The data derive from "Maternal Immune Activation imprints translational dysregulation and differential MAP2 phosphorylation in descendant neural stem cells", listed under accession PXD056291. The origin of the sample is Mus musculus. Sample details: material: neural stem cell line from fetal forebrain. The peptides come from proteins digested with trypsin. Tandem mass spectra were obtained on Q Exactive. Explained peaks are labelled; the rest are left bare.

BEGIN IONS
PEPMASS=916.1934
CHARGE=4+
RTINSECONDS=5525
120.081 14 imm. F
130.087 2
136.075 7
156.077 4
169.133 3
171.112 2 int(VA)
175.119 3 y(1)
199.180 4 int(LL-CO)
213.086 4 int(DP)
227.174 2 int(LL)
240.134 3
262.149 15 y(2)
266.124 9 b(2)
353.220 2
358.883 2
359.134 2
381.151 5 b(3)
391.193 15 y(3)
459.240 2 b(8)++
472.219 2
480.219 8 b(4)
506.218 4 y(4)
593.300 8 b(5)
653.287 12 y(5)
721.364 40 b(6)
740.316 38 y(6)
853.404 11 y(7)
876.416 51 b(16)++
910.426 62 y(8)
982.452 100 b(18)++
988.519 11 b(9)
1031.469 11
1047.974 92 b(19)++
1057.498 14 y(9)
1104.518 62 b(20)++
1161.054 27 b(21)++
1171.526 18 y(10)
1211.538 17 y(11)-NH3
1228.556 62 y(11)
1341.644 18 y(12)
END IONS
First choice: HQDVLQPVAGPGHWNDPDMLLIGNFGLSFDESR
How sure: very strong
Other contenders: none found
PTMs: none | Elemental formula: C163H241N45O50S | Calculated mass: 3660.7420 Da | Precursor error: +0.7 ppm | Explained intensity: 95% | Bond coverage: 23 of 32 | Source protein: Alpha-N-acetylgalactosaminidase (Naga, Q9QWR8) | Position in protein: 235-267 | Organism: Mus musculus | Neutral mass: 3660.744 Da